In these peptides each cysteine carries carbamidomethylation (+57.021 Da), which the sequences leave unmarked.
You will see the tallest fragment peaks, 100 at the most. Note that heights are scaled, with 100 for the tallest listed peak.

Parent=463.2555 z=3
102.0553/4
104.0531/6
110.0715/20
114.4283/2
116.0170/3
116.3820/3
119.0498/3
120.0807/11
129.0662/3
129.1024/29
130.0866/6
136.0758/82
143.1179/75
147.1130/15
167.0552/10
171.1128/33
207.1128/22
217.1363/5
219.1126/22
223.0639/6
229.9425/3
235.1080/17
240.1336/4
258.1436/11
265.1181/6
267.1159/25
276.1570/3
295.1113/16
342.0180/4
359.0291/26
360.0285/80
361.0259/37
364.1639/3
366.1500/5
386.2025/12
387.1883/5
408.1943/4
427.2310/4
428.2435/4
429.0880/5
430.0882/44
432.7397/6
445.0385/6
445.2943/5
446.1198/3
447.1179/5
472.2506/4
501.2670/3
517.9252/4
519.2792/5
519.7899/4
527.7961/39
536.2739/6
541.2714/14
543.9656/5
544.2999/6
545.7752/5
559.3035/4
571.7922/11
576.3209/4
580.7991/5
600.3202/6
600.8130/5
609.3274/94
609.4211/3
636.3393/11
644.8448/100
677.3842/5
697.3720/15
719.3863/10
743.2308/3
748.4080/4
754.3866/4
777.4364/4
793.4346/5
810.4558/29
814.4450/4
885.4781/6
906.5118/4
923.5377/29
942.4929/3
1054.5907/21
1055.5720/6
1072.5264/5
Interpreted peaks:
ion	m/z
y10++	644.84
y9++	609.33
imm Y	136.08
a2	143.12
y8++	527.80
b2	171.11
y1-H2O	129.10
y7	923.54
y6	810.46
int YM-CO	267.12
int AY-CO	207.11
y8	1054.59
imm H	110.07
int AY	235.11
int YM	295.11
y1	147.11
y5	697.37
y4	541.27
y3-H2O	386.20
y10-NH3++	636.34
y2-H2O	258.14
y9-H2O++	600.32
imm M	104.05
y1-NH3	130.09
y8-NH3++	519.28
y9-NH3++	600.81
y3-NH3	387.19
int AYM	366.15
y6-NH3	793.43
imm E	102.06
y7-NH3	906.51
int YMI	408.19
y2	276.16
Possible sequences:
  VAYMILRHQEK 0.99
PTMs: none; Chemical formula: C62H102N18O16S; Calculated monoisotopic mass: 1386.7442 Da; Taxon: Homo sapiens; Neutral mass: 1386.745 Da; Order not fixed by the main ion series: H8-Q9

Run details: The origin of the sample is Homo sapiens. Recorded for this sample: strain: U2OS; extract: His10-SUMO-2 conjugate purification (denaturing). Proteolysis was carried out with trypsin. Acquired with HCD fragmentation.